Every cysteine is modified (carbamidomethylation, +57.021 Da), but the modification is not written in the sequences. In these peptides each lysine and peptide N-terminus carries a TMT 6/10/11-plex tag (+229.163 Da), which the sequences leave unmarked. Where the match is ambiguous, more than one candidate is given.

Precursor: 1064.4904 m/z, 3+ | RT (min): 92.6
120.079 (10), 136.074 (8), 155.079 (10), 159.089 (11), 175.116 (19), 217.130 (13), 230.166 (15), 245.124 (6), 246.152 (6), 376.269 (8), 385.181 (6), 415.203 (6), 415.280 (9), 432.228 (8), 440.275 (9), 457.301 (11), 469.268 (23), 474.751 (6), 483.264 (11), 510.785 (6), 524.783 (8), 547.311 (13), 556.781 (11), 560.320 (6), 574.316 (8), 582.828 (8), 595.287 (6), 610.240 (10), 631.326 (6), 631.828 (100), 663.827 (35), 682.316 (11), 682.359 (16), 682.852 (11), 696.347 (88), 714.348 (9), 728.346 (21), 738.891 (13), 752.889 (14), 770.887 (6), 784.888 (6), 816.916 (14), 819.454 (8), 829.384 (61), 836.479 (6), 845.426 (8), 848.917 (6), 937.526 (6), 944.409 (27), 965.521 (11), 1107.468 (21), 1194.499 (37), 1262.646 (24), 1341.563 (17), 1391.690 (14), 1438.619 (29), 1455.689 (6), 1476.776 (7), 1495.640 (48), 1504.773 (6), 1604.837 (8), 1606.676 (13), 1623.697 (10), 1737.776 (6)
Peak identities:
ion	m/z
y1 +R	175.116
y2 +A	246.152
y3 +W	432.228
y4 +Y	595.287
y5 +S	682.316
y6 +F	829.384
y7 +D	944.409
y8 +Y	1107.468
y9 +S	1194.499
y10 +F	1341.563
y11 +P	1438.619
y12 +G	1495.640
y13 +Q	1623.697
b2 +AR	457.301
b6	836.479
b7 +E	965.521
b7^2	483.264
b8^2 +M[Oxidation]	556.781
b10^2 +VD	663.827
b11 +E	1455.689
b11^2	728.346
b12^2 +L	784.888
b13^2 +Q	848.917
y13-NH3	1606.676
b2-NH3	440.275
b6-NH3	819.454
b7-NH3^2	474.751
b10-CH4SO	1262.646
b11-CH4SO	1391.690
b12-CH4SO	1504.773
a7	937.526
internal PG	155.079
internal PF-CO	217.130
internal PF	245.124
internal PFSYD	610.240
immonium F	120.079
immonium Y	136.074
immonium W	159.089
cleaved tag	230.166
Candidates:
  ARPPGQEM[Oxidation]VDELQGPFSYDFSYWAR: 0.99
Calculated monoisotopic mass: 3190.5021 Da; Intensity explained: 59%; Bonds covered: 19 of 24; Protein: BOS complex subunit NOMO1 (Nomo1, Q6GQT9); Location: 726-750; Taxon: Mus musculus; Measured neutral mass: 3190.449 Da

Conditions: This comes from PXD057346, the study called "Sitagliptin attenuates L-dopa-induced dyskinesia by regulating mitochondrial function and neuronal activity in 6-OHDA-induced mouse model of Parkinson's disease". Derived from Mus musculus. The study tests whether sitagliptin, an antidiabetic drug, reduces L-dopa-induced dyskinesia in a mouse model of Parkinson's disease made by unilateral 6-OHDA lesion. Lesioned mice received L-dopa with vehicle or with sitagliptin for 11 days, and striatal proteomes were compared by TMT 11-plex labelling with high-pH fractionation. Experimental condition: run type: fraction series; material: striatum; mixed conditions: vehicle + L-dopa and sitagliptin + L-dopa; fraction: fraction 01. Peptides were produced with trypsin as the protease. The mass spectrometer used was Orbitrap Exploris 240, with HCD as the fragmentation method.